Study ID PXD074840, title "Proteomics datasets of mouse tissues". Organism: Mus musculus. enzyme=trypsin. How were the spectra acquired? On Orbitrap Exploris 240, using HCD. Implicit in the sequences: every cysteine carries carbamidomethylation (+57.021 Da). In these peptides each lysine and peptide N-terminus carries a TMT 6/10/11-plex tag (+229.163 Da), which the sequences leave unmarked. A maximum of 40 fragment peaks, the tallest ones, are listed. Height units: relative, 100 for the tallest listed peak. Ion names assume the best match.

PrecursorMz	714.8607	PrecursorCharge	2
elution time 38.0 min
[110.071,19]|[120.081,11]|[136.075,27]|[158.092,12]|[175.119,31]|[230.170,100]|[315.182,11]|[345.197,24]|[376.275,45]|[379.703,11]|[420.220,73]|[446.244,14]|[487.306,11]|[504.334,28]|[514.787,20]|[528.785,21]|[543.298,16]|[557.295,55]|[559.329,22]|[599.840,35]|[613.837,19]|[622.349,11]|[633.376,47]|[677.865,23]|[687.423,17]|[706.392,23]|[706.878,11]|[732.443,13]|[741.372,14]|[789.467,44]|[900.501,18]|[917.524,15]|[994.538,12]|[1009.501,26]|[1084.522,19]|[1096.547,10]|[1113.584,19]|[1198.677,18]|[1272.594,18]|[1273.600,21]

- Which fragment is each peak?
  immonium F at 120.08 | y1-NH3 at 158.09 | y1 at 175.12 | tag ion at 230.17 | b1 at 345.20 | y4 at 420.22 | b2 at 446.24 | b3 at 559.33 | b4 at 706.39 | b7 at 1009.50 | y10 at 1084.52

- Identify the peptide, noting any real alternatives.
  DTLFTSDSGTR 99%

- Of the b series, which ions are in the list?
  b1, b2, b3, b4 and b7.

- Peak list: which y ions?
  y1, y4 and y10.

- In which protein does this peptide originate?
  Collagen alpha-1(XIV) chain (Col14a1, Q80X19), residues 1122 to 1132.